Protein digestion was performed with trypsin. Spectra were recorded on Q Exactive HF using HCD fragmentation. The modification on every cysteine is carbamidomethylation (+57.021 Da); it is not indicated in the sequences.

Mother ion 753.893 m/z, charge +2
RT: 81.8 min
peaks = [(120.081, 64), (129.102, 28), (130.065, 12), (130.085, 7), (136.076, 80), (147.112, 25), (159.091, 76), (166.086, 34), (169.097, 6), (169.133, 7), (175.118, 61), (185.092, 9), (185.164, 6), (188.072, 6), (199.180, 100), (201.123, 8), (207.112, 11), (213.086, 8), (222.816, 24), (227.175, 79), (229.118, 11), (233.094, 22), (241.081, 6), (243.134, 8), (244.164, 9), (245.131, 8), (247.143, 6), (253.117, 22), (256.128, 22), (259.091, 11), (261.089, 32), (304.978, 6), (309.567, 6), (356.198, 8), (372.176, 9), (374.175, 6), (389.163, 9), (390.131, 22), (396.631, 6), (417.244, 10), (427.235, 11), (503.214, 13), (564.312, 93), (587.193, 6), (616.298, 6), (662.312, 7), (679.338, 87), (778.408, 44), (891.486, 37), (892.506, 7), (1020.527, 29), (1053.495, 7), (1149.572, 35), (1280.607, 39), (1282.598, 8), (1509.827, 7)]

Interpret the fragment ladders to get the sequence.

Neutral precursor mass: 1505.771 Da, from m/z 753.893 at charge 2+.

y fragments, read from the C-terminus, starting with one water and one proton (19.018):
y1 175.118: +156.100 = R
y3 417.244: +242.126 = a mass that would fit E + L/I, or K + N
y4 564.312: +147.068 = F
y5 679.338: +115.026 = maybe D
y6 778.408: +99.070 = V
y7 891.486: +113.078 = L/I
y8 1020.527: +129.041 = E
y9 1149.572: +129.045 = E
y10 1280.607: +131.035 = M
Gap between the last y ion and the whole peptide (MH+): 226.17 = maybe L/I + L/I

Beginning at a proton (1.007), read the b ions from the N-terminus:
b2 227.175: +226.168 = maybe L/I + L/I
b(n) 616.298: +389.123 = residues left unassigned

From these steps alone: [226.168 Da]MEELV[115.026 Da]F[242.126 Da]R. L stands for leucine or isoleucine, which have the same mass.

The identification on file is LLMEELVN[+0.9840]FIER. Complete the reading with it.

226.168: LL, 226.168 by calculation
115.026: N[+0.9840], 115.027 by calculation
242.126: IE, 242.127 by calculation
Total: 1505.780 Da calculated, 1505.771 Da from the precursor.

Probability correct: 0.99
Peaks accounted for: 120.08 [imm(F)], 175.12 [y(1)], 199.18 [a(2)], 227.18 [b(2)], 233.09 [int ME-CO], 241.08 [int EE-H2O], 243.13 [int EL], 245.13 [int LM], 259.09 [int EE], 261.09 [int ME], 372.18 [int EEL], 374.18 [int LME], 390.13 [int MEE], 417.24 [y(3)], 503.21 [int LMEE], 564.31 [y(4)], 616.30 [b(5)], 662.31 [y(5)-NH3], 679.34 [y(5)], 778.41 [y(6)], 891.49 [y(7)], 1020.53 [y(8)], 1149.57 [y(9)], 1280.61 [y(10)]